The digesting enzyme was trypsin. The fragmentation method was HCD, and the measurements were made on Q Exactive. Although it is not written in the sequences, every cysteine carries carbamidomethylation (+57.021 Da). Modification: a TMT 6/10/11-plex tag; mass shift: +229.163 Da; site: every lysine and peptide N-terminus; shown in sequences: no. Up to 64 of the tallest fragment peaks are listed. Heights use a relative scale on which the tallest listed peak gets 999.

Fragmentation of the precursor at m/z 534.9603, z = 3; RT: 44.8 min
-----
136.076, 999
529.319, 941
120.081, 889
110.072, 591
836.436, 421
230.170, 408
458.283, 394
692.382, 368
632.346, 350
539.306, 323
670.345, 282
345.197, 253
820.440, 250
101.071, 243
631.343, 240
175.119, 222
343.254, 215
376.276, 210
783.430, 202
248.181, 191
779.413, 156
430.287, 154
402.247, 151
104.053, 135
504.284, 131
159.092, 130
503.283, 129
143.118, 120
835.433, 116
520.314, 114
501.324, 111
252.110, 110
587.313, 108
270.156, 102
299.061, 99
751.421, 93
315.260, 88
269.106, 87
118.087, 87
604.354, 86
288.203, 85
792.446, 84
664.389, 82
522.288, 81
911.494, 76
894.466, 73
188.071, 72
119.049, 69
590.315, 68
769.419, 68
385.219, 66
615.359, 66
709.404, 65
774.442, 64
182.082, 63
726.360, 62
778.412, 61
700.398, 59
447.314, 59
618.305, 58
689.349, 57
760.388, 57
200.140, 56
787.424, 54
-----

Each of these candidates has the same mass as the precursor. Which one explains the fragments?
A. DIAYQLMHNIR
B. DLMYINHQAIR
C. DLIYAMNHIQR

Option A: DIAYQLMHNIR. How many b and y ions match? 13 for A, 4 for B and 3 for C.

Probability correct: 99%
Identified fragments: 175.119 = y1, 288.203 = y2, 402.247 = y3, 539.306 = y4, 270.156 = y4++, 670.345 = y5, 783.430 = y6, 911.494 = y7, 345.197 = b1, 458.283 = b2, 529.319 = b3, 692.382 = b4, 820.440 = b5, 385.219 = y3-NH3, 894.466 = y7-NH3, 430.287 = a2, 501.324 = a3, 664.389 = a4, 792.446 = a5, 252.110 = int HN, 269.106 = int MH, 101.071 = immonium Q, 104.053 = immonium M, 110.072 = immonium H, 136.076 = immonium Y, 230.170 = intact tag